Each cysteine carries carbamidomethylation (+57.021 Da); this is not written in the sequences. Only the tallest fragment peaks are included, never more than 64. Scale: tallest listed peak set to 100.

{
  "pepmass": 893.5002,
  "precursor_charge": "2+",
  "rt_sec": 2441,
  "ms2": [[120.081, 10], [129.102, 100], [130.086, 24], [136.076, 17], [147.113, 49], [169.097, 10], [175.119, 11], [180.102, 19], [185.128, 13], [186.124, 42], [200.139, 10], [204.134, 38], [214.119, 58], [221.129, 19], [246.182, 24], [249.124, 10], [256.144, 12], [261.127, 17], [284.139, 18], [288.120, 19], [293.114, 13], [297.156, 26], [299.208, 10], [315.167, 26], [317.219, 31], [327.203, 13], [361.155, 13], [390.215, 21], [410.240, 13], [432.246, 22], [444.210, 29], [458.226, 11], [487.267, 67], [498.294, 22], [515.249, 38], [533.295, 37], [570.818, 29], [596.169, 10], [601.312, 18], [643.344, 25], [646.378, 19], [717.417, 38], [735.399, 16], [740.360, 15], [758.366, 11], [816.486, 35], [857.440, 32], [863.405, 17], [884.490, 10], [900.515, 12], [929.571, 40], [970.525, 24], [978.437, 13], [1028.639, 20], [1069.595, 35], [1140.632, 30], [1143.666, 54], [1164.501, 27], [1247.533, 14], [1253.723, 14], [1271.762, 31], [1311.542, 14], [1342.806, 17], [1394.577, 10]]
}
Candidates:
1. GKEEAKDVIVAITDAVK, confident
Mods: none
Chemical formula: C78H136N20O27
Intensity explained: 65%
Backbone bonds with an ion: 15 of 16
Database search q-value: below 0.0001
Source protein: Glucose-6-phosphate isomerase (pgi, A0A2G9IE43)
Taxon: Prevotella intermedia
Measured neutral mass: 1784.986 Da
Order not shown by the fragments: G1-K2
Assigned peaks:
129.102: y1-H2O
1143.666: y11
147.113: y1
186.124: b2
929.571: y9
717.417: y7
515.249: b5
533.295: y5
1069.595: b10
816.486: y8
857.440: b8
317.219: y3
1271.762: y12
1140.632: b11
570.818: b11++
444.210: b4
297.156: b3-H2O
315.167: b3
643.344: b6
246.182: y2
130.086: y1-NH3
970.525: b9
432.246: y4
1028.639: y10
288.120: internal TDA
646.378: y6
1342.806: y13
735.399: b14++
740.360: b7-H2O
1253.723: b12
185.128: internal AI
758.366: b7
458.226: internal KEEA
299.208: y3-H2O
200.139: internal AK
169.097: b2-NH3
Likely interfering peptide: GGVIM(+15.99)M(+15.99)GEDFDNPWGK, 2+, precursor 892.88. Ions: y2 204.134, b3 214.119, b4 327.203, y3 390.215, y4 487.267, y5 601.312, y7 863.405, y8 978.437, y10 1164.501, y11 1311.542

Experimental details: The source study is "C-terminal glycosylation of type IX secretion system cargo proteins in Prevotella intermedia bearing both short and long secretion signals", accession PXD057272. The sample material stems from Prevotella intermedia ATCC 25611 = DSM 20706. Sample conditions: strain: ATCC 25611; medium: brain-heart infusion and tryptic soy broth with hemin, vitamin K and cysteine; time: 24 h growth. Digested with trypsin. Measured on Orbitrap Fusion Lumos.